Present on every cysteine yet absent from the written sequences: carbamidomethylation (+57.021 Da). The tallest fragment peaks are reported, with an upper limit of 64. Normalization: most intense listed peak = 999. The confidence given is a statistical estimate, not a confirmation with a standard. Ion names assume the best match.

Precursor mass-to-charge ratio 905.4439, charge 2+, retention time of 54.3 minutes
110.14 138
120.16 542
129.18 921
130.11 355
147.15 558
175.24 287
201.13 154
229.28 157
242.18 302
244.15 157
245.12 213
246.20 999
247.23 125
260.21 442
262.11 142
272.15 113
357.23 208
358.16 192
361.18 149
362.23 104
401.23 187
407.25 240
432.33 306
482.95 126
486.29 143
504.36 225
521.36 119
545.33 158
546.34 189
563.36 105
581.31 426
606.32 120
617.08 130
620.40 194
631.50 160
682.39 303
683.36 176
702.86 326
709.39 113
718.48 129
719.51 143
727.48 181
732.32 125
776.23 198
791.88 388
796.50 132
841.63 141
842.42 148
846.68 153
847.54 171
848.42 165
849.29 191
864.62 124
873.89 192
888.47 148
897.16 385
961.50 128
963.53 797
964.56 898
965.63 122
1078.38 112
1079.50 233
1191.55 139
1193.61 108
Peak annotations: 110.14 -> Imm-H, 175.24 -> y1+, 242.18 -> b2+, 246.20 -> y2+, 357.23 -> b3+, 361.18 -> y3+, 432.33 -> y4+, 486.29 -> b4+, 545.33 -> y5+, 682.39 -> y6+, 683.36 -> y6+ 13C, 727.48 -> y13++, 732.32 -> b6+, 963.53 -> y9+, 1193.61 -> y11+
Possible sequences: {"LKDEMDDPALHIADAR": "high, 99%"}
Formula: C76H124N22O27S | Calculated mass: 1808.8727 Da | Error: +0.3 ppm | Explained intensity: 28% | Observed mass: 1808.873 Da

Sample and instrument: Sample conditions: organism: Salmonella enterica serovar Typhimurium; material: cells; medium: M9CA medium with glucose. Protein digestion was performed with trypsin. Mass spectrometer: Orbitrap Fusion Lumos. Fragments were measured at unit resolution, so match them within 0.5 m/z.